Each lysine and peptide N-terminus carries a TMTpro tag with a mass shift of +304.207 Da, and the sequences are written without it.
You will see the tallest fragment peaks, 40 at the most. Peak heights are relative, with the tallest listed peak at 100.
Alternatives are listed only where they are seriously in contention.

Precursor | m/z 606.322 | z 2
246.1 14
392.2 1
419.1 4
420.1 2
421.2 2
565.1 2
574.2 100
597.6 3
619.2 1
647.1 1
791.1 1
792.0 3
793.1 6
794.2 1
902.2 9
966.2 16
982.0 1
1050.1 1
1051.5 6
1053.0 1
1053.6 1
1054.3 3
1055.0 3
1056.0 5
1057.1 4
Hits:
1. SVGVM(ox)GDAR [almost certain]
Matched intensity: 16%
Neutral mass: 1210.629 Da
Residues whose order the peaks leave open: S1-D7, A8-R9
Fragment ions: 246.1 y2; 966.2 b7

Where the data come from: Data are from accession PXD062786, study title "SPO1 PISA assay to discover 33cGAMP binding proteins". Organism(s): Bacillus phage SPO1. Conditions of this sample: material: phage-infected cell lysate; extract: soluble protein after heat treatment (PISA); multiplexed conditions: buffer control, 3′3′-cGAMP 200 µM, 3′3′-cGG 200 µM; heat gradient 48–58 °C. Proteolysis was carried out with trypsin. Acquired on Orbitrap Eclipse with CID. The fragment scans are low resolution (about ±0.5 m/z).